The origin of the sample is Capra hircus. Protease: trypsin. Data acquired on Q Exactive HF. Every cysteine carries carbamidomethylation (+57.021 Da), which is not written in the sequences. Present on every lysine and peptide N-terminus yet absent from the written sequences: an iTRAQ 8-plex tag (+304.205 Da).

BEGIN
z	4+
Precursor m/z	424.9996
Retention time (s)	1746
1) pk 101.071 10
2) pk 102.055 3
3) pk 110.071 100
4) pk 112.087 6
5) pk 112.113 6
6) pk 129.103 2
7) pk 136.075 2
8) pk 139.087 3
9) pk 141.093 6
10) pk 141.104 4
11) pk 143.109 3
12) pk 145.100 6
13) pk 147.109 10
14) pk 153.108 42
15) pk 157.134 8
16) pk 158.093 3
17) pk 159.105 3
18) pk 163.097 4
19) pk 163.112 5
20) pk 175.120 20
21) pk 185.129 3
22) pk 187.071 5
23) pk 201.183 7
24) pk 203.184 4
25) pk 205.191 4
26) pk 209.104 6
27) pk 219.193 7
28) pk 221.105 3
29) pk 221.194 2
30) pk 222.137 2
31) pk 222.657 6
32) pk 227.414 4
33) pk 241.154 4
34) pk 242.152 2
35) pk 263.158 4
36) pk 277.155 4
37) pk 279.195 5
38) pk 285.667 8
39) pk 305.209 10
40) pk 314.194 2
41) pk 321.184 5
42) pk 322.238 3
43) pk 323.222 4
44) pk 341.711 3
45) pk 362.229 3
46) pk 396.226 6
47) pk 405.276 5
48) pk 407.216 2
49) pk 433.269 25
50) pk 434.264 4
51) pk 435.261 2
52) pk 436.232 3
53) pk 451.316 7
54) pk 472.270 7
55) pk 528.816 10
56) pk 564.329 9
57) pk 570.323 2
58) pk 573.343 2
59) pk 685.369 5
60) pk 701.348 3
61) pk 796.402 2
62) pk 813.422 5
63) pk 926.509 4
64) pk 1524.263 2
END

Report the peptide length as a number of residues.
11 residues.

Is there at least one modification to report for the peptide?
None to report.

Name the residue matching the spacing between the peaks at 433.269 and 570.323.
The separation is 137.054, consistent with histidine (H) at residue mass 137.059.

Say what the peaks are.
y1 at 175.12 | y3 2+ at 222.66 | y4 at 573.34 | y7 2+ at 472.27 | y8 2+ at 528.82 | y9 2+ at 564.33 | b1 at 433.27 | b2 at 570.32 | b2 2+ at 285.67 | b3 2+ at 321.18 | b5 2+ at 434.26 | y1-NH3 at 158.09 | y2-NH3 at 314.19 | y5-NH3 at 685.37 | y6-NH3 at 813.42 | y6-NH3 2+ at 407.22 | y7-NH3 at 926.51 | b2-NH3 2+ at 277.16 | a1 at 405.28 | internal AL-CO at 157.13 | internal AL at 185.13 | internal HA at 209.10 | immonium Q at 101.07 | immonium E at 102.06 | immonium H at 110.07 | immonium R-NH3 at 112.09 | tag ion at 305.21

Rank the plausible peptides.
- QHALLQEELRR (confidence 99%)

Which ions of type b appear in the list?
b1, b2, b3 and b5.